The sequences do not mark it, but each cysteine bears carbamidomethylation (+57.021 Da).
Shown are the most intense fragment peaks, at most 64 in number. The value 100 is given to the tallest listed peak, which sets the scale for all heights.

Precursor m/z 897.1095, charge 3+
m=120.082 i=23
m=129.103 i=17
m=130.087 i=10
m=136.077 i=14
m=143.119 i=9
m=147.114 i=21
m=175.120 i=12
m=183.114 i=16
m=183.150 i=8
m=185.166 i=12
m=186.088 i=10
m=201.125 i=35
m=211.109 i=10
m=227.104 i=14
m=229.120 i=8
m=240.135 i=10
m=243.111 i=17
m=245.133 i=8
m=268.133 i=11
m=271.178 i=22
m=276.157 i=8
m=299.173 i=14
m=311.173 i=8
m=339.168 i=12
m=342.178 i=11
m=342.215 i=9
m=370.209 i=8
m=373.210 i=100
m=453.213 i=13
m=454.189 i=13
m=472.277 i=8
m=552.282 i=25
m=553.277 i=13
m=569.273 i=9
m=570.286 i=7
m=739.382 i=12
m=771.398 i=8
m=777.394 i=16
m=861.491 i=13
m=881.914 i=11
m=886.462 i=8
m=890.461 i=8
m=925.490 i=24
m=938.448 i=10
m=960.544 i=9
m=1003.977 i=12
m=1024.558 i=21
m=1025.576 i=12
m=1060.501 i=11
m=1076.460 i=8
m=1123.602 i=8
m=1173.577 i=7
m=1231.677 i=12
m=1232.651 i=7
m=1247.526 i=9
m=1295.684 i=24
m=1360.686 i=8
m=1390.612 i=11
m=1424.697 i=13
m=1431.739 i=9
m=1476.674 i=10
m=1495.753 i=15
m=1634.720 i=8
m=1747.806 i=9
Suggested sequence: EVGANVIMISQASSEHSVCFAVPEK
Reliability: fairly confident
Other contenders: none
Precursor mass error: +6.7 ppm; Bonds covered: 11 of 24; Stretches of unproven order: E1-V2, G3-V6, S10-A12, S13-E15, H16-A21
Peak labels: 120.082 -> F immonium, 129.103 -> y1-H2O, 130.087 -> y1-NH3, 147.114 -> y1, 186.088 -> AN internal, 201.125 -> a2, 211.109 -> b2-H2O, 227.104 -> PE internal, 229.120 -> b2, 243.111 -> GAN internal, 245.133 -> IM internal, 268.133 -> b3-H2O, 276.157 -> y2, 339.168 -> b4-H2O, 342.178 -> VGAN internal, 373.210 -> y3, 453.213 -> b5-H2O, 454.189 -> b5-NH3, 472.277 -> y4, 552.282 -> b6-H2O, 570.286 -> b6, 881.914 -> y16²⁺, 938.448 -> y17²⁺, 1003.977 -> y18²⁺, 1060.501 -> y19²⁺, 1173.577 -> y10, 1476.674 -> y13

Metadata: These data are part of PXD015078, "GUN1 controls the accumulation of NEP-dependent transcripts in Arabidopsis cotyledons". The sample under study is from Arabidopsis thaliana. Recorded for this sample: strain: Col-0; genotype: wild type; material: seedlings (cotyledons); treatment: lincomycin; time: 6 days after sowing; extract: soluble protein fraction. The peptides result from digestion with trypsin. The mass spectrometer was Q Exactive.